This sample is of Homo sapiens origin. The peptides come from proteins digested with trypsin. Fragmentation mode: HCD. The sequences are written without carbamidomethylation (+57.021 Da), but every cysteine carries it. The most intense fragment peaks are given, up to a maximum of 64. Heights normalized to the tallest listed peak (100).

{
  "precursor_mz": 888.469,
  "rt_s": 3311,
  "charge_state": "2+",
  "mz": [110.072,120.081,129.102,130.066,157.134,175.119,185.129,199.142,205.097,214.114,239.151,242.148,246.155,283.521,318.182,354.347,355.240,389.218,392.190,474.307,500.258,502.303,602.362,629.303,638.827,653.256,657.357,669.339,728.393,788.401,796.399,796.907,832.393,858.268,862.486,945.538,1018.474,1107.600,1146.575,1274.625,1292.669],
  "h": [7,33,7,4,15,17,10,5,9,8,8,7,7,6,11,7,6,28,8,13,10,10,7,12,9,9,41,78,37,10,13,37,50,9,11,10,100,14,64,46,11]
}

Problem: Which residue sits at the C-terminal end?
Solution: Arginine (R).

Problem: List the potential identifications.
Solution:
#1 ALFGLQKWYPYYAR, probability 0.99

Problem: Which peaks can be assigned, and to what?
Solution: {"y7": 1018.474, "y5": 669.339, "y8": 1146.575, "y6": 832.393, "y9": 1274.625, "immonium F": 120.081, "b4": 389.218, "y1": 175.119, "a2": 157.134, "b9": 1107.600, "a5": 474.307, "y12++": 796.399, "y9-NH3++": 629.303, "int LFG": 318.182, "b2": 185.129, "b5": 502.303, "int FG": 205.097, "y3-NH3": 392.190, "int LQ": 242.148, "y2": 246.155}

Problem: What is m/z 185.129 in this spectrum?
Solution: The signal at m/z 185.129 corresponds to b2, namely the first 2 residues (AL), charge 1+.

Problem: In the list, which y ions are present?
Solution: y1, y2, y5, y6, y7, y8, y9 and y12.

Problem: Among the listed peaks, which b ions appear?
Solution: b2, b4, b5 and b9.

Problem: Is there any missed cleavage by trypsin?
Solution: Missed cleavage count: 1; located after K7.